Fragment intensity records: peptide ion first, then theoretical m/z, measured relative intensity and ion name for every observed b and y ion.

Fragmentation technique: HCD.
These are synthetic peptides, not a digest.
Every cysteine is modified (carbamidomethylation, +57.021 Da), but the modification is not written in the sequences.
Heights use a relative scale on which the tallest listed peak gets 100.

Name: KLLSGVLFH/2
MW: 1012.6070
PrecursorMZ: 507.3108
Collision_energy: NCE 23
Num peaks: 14
156.077 100 y1
242.186 26 b2
303.145 31 y2
355.270 19 b3
416.229 14 y3
442.302 8 b4
515.298 5 y4
572.319 16 y5
598.392 12 b6
659.351 42 y6
711.476 22 b7
772.435 84 y7
858.545 61 b8
885.519 66 y8

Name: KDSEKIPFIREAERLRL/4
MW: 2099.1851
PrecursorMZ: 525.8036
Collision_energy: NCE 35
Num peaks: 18
132.102 32 y1
244.129 7 b2
279.198 3 y4^2
288.203 1 y2
379.238 7 y6^2
401.287 6 y3
460.204 3 b4
467.277 10 y11^3
504.972 8 y12^3
547.670 16 y13^3
588.299 5 b5
590.684 12 y14^3
619.695 58 y15^3
658.037 100 y16^3
700.412 38 y11^2
756.954 10 y12^2
757.468 7 y6
821.002 4 y13^2

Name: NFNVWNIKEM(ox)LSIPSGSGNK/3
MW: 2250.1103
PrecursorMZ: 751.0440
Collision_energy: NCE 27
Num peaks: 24
147.113 2 y1
262.119 46 b2
323.661 15 y7^2
376.162 27 b3
462.231 3 y5
475.230 20 b4
549.263 3 y6
646.315 100 y7
646.808 4 b10^2
661.309 8 b5
682.348 10 y13^2
703.350 4 b11^2
738.890 10 y14^2
746.866 4 b12^2
759.400 11 y8
795.911 15 y15^2
803.408 4 b13^2
846.432 15 y9
888.436 5 b7
888.951 57 y16^2
938.485 19 y17^2
959.516 8 y10
995.507 36 y18^2
1235.594 5 y12

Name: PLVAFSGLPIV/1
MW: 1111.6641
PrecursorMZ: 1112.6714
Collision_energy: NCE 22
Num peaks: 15
211.144 2 b2
310.213 5 b3
328.223 6 y3
381.250 5 b4
441.307 2 y4
528.318 7 b5
585.361 3 y6
615.350 7 b6
672.372 18 b7
732.429 4 y7
785.456 100 b8
803.466 3 y8
882.508 11 b9
902.535 1 y9
995.592 18 b10

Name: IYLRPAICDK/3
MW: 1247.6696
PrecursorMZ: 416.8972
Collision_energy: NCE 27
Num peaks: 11
147.113 10 y1
262.140 6 y2
277.155 4 b2
422.170 8 y3
430.226 3 y7^2
486.768 56 y8^2
568.300 100 y9^2
606.292 2 y5
703.344 9 y6
714.430 6 b6
859.445 1 y7

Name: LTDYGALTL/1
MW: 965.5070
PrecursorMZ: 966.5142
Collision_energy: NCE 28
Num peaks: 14
215.139 14 b2
233.150 12 y2
330.166 19 b3
346.234 4 y3
417.271 1 y4
474.292 3 y5
493.229 7 b4
550.251 11 b5
621.288 100 b6
637.356 7 y6
734.372 44 b7
752.383 1 y7
835.420 22 b8
853.430 1 y8

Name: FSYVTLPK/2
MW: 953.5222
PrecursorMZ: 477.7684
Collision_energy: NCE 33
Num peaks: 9
147.113 21 y1
235.108 31 b2
244.166 100 y2
357.250 13 y3
398.171 3 b3
458.297 30 y4
557.366 31 y5
720.429 58 y6
807.461 54 y7

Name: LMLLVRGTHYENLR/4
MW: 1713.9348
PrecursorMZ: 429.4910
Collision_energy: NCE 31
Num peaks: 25
175.119 13 y1
245.132 16 b2
288.203 4 y2
347.680 4 y5^2
358.216 2 b3
402.246 18 y3
415.555 2 y10^3
416.209 8 y6^2
453.249 11 y11^3
466.733 1 y7^2
490.944 91 y12^3
495.244 3 y8^2
531.289 38 y4
534.624 40 y13^3
573.294 5 y9^2
622.828 39 y10^2
657.355 1 b11^2
679.370 100 y11^2
694.352 40 y5
714.377 1 b12^2
735.912 46 y12^2
831.411 2 y6
884.539 1 b8
932.458 1 y7
989.480 2 y8

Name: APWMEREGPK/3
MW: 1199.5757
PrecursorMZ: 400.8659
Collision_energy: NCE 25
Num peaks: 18
147.113 8 y1
169.097 9 b2
244.166 1 y2
293.669 1 y5^2
301.187 4 y3
355.176 1 b3
358.190 3 y6^2
423.711 24 y7^2
430.230 1 y4
479.216 2 b8^2
516.750 100 y8^2
527.742 2 b9^2
565.277 64 y9^2
586.331 2 y5
715.373 6 y6
846.414 9 y7
957.425 1 b8
1032.493 2 y8

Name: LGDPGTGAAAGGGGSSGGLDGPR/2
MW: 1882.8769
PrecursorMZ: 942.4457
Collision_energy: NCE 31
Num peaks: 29
175.119 3 y1
286.140 8 b3
329.193 59 y3
383.193 4 b4
440.214 5 b5
444.220 6 y4
541.262 16 b6
598.283 5 b7
614.326 3 y6
669.320 19 b8
671.347 9 y7
740.357 16 b9
758.379 5 y8
799.880 100 y20^2
811.394 12 b10
845.411 4 y9
857.393 5 y21^2
868.416 4 b11
902.433 8 y10
959.454 12 y11
1016.476 25 y12
1073.497 74 y13
1144.534 54 y14
1215.571 43 y15
1286.608 16 y16
1327.587 3 b18
1343.630 36 y17
1444.677 8 y18
1501.699 9 y19

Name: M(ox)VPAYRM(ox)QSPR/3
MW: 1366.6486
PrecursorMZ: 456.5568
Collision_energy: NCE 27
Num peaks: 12
175.119 1 y1
247.111 6 b2
272.172 1 y2
344.164 1 b3
359.204 1 y3
395.703 1 y6^2
477.235 1 y7^2
487.262 1 y4
512.753 3 y8^2
561.280 100 y9^2
610.814 2 y10^2
634.298 1 y5

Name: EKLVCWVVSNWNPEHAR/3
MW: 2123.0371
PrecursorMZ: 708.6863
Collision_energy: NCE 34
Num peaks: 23
175.119 23 y1
246.156 10 y2
258.145 11 b2
305.159 13 y5^2
362.180 3 y6^2
371.229 13 b3
383.215 27 y3
470.297 6 b4
512.258 7 y4
609.310 100 y5
630.328 4 b5
723.353 34 y6
816.407 9 b6
827.881 2 y13^2
909.433 12 y7
915.476 8 b7
1014.544 4 b8
1023.476 10 y8
1101.576 2 b9
1110.508 27 y9
1209.576 19 y10
1215.619 4 b10
1308.644 6 y11

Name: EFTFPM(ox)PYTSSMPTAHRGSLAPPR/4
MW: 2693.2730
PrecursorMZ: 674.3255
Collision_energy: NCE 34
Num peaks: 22
175.119 29 y1
272.172 5 y2
277.118 14 b2
369.224 13 y3
378.166 9 b3
420.570 13 y12^3
427.254 4 y8^2
440.262 4 y4
495.783 5 y9^2
531.302 12 y10^2
581.826 15 y11^2
630.352 98 y12^2
642.660 7 y18^3
691.672 5 y19^3
695.872 15 y13^2
697.399 9 y7
739.388 26 y14^2
782.904 35 y15^2
833.428 60 y16^2
914.960 18 y17^2
963.486 100 y18^2
1085.530 5 y20^2